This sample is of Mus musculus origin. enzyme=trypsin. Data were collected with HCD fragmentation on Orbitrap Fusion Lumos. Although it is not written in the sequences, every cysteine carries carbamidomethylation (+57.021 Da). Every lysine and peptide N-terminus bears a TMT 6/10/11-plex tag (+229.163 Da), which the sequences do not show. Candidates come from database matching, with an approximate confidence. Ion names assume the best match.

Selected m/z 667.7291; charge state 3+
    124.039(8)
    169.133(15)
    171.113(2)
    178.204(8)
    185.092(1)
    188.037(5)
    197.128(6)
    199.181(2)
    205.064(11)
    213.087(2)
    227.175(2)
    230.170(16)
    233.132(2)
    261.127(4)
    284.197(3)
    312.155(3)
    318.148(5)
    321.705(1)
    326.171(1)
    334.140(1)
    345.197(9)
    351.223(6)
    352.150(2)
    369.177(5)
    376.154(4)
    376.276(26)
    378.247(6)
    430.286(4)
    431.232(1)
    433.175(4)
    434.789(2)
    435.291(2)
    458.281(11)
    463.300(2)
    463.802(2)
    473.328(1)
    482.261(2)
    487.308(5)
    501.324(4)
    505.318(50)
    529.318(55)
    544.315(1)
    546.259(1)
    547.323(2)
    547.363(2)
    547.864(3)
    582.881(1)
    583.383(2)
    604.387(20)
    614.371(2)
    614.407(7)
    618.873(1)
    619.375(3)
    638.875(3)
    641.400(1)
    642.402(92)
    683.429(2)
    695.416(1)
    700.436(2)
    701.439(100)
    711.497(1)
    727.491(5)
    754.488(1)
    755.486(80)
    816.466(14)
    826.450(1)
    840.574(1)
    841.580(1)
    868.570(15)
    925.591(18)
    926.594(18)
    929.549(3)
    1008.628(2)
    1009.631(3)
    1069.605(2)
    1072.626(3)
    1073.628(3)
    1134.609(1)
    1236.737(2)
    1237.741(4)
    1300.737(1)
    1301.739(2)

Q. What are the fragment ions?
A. y1 at 376.276, y2 at 505.318, y3 at 604.387, y4 at 701.439, y4 2+ at 351.223, y5 at 816.466, y6 at 929.549, b1 at 345.197, b2 at 458.281, b3 at 529.318, b4 at 642.402, b5 at 755.486, b6 at 868.570, b7 at 925.591, b8 at 1072.626, b10 at 1300.737, y2-H2O at 487.308, y4-H2O at 683.429, y8-CH4SO at 1069.605, b8-CH4SO at 1008.628, b10-CH4SO at 1236.737, a2 at 430.286, a3 at 501.324, a4 at 614.407, a5 at 727.491, a6 at 840.574, internal PV-CO at 169.133, internal LG at 171.113, internal DP-CO at 185.092, internal PV at 197.128, internal IL-CO at 199.181, internal GM(ox) at 205.064, internal DP at 213.087, internal IL at 227.175, internal M(ox)L-CO at 233.132, internal M(ox)L at 261.127, internal LLG at 284.197, internal DPV at 312.155, internal LGM(ox) at 318.148, internal LDP at 326.171, internal M(ox)LD at 376.154, internal LLGM(ox) at 431.232, internal GM(ox)LD at 433.175, tag ion at 230.170, a6 M+1 at 841.580, b7 M+1 at 926.594, b8 M+1 at 1073.628

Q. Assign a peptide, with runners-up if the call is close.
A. DLAILLGM(ox)LDPVEK 0.99

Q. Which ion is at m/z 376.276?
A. Peak m/z 376.276 -> y1: the last residue (K), charge 1+.

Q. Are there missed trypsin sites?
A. No missed sites.

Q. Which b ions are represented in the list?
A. b1, b2, b3, b4, b5, b6, b7, b8 and b10.